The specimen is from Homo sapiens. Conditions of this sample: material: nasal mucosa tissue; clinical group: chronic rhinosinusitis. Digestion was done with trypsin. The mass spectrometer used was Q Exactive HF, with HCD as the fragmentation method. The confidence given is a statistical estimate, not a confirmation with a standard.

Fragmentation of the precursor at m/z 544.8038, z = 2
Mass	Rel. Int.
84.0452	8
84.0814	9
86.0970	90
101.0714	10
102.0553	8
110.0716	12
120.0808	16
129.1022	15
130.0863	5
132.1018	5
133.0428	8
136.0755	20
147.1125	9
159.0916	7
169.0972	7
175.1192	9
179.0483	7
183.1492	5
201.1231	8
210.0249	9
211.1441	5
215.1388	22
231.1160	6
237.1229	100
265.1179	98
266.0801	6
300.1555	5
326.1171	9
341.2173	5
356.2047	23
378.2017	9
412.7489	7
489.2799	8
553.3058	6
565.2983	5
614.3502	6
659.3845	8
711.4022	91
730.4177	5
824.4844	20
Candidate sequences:
#1 TYLPAPEGLK (likely)
Measured neutral mass: 1087.593 Da
Explained peaks:
147.1125 y1
614.3502 y6
711.4022 y7
356.2047 y7++
824.4844 y8
412.7489 y8++
265.1179 b2
378.2017 b3
129.1022 y1-H2O
130.0863 y1-NH3
237.1229 a2
169.0972 internal PA
183.1492 internal LP-CO
211.1441 internal LP
300.1555 internal EGL
565.2983 internal PAPEGL
84.0452 immonium E-H2O
84.0814 immonium K-NH3
86.0970 immonium L/I
102.0553 immonium E
136.0755 immonium Y